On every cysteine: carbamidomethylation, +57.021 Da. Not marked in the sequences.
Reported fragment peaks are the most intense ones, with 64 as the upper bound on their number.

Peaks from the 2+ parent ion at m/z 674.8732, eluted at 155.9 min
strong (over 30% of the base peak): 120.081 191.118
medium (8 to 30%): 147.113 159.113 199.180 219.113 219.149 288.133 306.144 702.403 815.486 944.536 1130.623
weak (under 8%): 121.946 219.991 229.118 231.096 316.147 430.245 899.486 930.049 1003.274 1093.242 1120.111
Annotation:
147.113 y1 +K
702.403 y6
815.486 y7 +L
944.536 y8 +E
1130.623 y10 +SV
219.113 b2 +FA
306.144 b3 +S
288.133 b3-18
191.118 a2
229.118 internal-VE
316.147 internal-SVE
120.081 imm. F
Call: FASVELVDEVIK - 0.99
Mods: none | Theoretical neutral mass: 1347.7286 Da | Mass error: +2.4 ppm | Cleavages seen: 6 of 11 | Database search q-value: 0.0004

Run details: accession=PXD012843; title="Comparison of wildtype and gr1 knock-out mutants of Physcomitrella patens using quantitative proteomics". The origin of the sample is Physcomitrium patens. The protease here was trypsin. The measurements used Q Exactive as the mass spectrometer and HCD for fragmentation.